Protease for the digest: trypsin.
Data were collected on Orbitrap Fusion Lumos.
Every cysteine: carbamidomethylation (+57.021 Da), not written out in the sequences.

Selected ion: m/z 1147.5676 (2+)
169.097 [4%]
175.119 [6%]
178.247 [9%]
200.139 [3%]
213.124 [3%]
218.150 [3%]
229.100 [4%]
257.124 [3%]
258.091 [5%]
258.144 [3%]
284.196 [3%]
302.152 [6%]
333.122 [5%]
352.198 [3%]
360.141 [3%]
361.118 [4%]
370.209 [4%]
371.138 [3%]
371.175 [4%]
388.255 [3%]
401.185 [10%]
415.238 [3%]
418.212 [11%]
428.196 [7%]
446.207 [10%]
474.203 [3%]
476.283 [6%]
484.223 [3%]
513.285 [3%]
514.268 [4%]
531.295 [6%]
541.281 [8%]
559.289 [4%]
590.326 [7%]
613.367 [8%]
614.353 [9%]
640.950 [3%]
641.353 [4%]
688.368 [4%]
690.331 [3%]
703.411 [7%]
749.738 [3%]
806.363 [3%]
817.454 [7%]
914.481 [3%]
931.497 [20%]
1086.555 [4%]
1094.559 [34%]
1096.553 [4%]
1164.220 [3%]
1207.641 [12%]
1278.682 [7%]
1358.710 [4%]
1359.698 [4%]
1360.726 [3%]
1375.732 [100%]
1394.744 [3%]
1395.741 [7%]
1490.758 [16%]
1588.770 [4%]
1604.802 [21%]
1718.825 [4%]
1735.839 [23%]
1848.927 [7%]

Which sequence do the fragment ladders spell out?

For the precursor at m/z 1147.5676 in charge state 2+, the neutral mass is 2293.121 Da.

With water plus a proton (19.018) as the starting point, the y ladder from the C-terminus reads:
y1 175.119: +156.101 = R
y ion 476.283: +301.164 = an unread stretch
y ion 590.326: +114.043 = N
y ion 703.411: +113.085 = L/I
y ion 817.454: +114.043 = N
y ion 931.497: +114.043 = N
y ion 1094.559: +163.062 = Y
y ion 1207.641: +113.082 = L/I
y ion 1278.682: +71.041 = A
y ion 1375.732: +97.050 = P
y ion 1490.758: +115.026 = D
y ion 1604.802: +114.044 = N
y ion 1735.839: +131.037 = M
y ion 1848.927: +113.088 = L/I
Last y ion to MH+: 445.20 = an unread stretch

b series | from N-terminus | start H+ (1.007):
b ion 333.122: +332.115 = an unread stretch
b ion 446.207: +113.085 = L/I
b ion 559.289: +113.082 = L/I
b ion 690.331: +131.042 = M

So far the sequence reads [332.115 Da]LLMNDPALYNNLN[301.164 Da]R, with masses in place of the unread parts. Mass does not tell L from I, so L stands for either.

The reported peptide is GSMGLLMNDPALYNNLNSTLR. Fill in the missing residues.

332.115 Da is GSMG, whose residues add up to 332.115.
301.164 Da is STL, whose residues add up to 301.164.
Total: 2293.119 Da calculated, 2293.121 Da from the precursor.

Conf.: confident, 99%
Ion assignments: 175.119: y1, 476.283: y4, 590.326: y5, 703.411: y6, 817.454: y7, 931.497: y8, 1094.559: y9, 1207.641: y10, 1278.682: y11, 1375.732: y12, 688.368: y12^2, 1490.758: y13, 1604.802: y14, 1735.839: y15, 1848.927: y16, 333.122: b4, 446.207: b5, 559.289: b6, 690.331: b7, 1358.710: y12-NH3, 1718.825: y15-NH3, 258.091: b3-H2O, 428.196: b5-H2O, 541.281: b6-H2O, 418.212: a5, 531.295: a6, 169.097: PA internal, 284.196: GLL internal, 302.152: MGL internal, 361.118: MND internal, 415.238: MGLL internal, 474.203: LMND internal